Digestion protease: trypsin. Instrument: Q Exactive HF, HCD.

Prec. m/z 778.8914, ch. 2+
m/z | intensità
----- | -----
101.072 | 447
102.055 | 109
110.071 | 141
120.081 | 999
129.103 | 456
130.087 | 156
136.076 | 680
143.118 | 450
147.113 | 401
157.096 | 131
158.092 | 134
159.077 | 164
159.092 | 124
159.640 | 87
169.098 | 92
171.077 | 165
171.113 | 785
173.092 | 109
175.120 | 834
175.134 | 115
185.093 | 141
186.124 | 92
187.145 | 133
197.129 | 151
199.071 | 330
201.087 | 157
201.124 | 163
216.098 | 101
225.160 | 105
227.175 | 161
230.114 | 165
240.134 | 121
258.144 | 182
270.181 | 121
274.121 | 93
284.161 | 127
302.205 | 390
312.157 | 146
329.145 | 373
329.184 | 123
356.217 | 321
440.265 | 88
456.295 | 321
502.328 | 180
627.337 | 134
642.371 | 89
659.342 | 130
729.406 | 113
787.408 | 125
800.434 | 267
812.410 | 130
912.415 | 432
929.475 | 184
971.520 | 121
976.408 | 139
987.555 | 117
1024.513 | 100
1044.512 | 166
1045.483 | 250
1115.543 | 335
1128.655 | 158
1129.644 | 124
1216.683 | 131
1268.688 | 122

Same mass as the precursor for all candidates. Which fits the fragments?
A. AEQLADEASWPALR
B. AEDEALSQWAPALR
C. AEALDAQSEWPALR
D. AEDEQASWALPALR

Choose A, AEQLADEASWPALR.

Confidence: 0.99
Marked peaks: y1 = 175.120, y4 = 456.295, y5 = 642.371, y6 = 729.406, y7 = 800.434, y8 = 929.475, y9 = 1044.512, y10 = 1115.543, b2 = 201.087, b3 = 329.145, y1-NH3 = 158.092, a2 = 173.092, imm. Q = 101.072, imm. E = 102.055, imm. W = 159.092